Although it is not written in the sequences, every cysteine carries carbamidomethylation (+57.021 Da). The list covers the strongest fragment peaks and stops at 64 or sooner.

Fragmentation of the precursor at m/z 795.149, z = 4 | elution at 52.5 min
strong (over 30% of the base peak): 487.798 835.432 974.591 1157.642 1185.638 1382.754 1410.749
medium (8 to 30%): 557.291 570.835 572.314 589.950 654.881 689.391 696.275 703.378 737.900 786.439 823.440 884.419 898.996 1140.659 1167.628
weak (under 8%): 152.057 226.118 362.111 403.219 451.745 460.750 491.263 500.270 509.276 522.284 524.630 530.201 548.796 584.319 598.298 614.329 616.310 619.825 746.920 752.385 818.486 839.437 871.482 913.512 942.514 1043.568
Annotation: 1185.64: b13 | 1410.75: b15 | 1157.64: a13 | 487.80: y9²⁺ | 1382.75: a15 | 835.43: y16-H3PO4²⁺ | 974.59: y9 | 823.44: b9 | 654.88: y13-H3PO4²⁺ | 570.84: y11-H3PO4²⁺ | 884.42: y16²⁺ | 589.95: y16³⁺ | 1167.63: b13-H2O | 1140.66: y11-H3PO4 | 572.31: b6 | 619.83: y11²⁺ | 530.20: PPS(+79.97)PA internal | 509.28: b11²⁺ | 584.32: b13-H2O²⁺ | 226.12: b3-H2O | 500.27: b11-H2O²⁺ | 460.75: b10²⁺ | 362.11: PPS(+79.97) internal | 491.26: PPAPQ internal | 548.80: b12-H2O²⁺ | 451.75: b10-H2O²⁺ | 403.22: b9-H2O²⁺
What it could be:
- AATATRPPGPPPAPQPPS(+79.97)PAPS(+79.97)PPPRPALAR (90%)
Modifications: phosphorylation on S18 and phosphorylation on S22
Molecular formula: C136H219N41O43P2
Calculated monoisotopic mass: 3176.5686 Da
Explained intensity: 76%
Bonds covered: 8 of 30
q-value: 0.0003
Protein match: Proline-rich AKT1 substrate 1 (Akt1s1, Q9D1F4)
Location: 71-101
Species: Mus musculus
Precursor neutral mass: 3176.567 Da
Stretches of unproven order: A1-R6, P7-G9, P12-A13, P14-Q15, P16-A20, P21-S22, P23-R31

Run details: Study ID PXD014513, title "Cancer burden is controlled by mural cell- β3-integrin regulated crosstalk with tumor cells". In terms of species, the sample is from Mus musculus. The study asks how beta3-integrin on mural cells (pericytes) controls paracrine crosstalk with tumor cells. Phosphoproteomes were compared between wild-type and beta3-integrin-null pericytes, and between B16F0 melanoma cells treated for 24 hours with conditioned medium from wild-type or beta3-integrin-null pericytes. Lysis in 8 M urea, dilution to 2 M with HEPES, trypsin digestion, Oasis-HLB desalting, TiO2 phosphopeptide enrichment; LC-MS/MS on Q Exactive Plus. Conditions of this sample: extract: TiO2 phosphopeptide enrichment. Enzyme: trypsin. Spectrometer: Q Exactive Plus.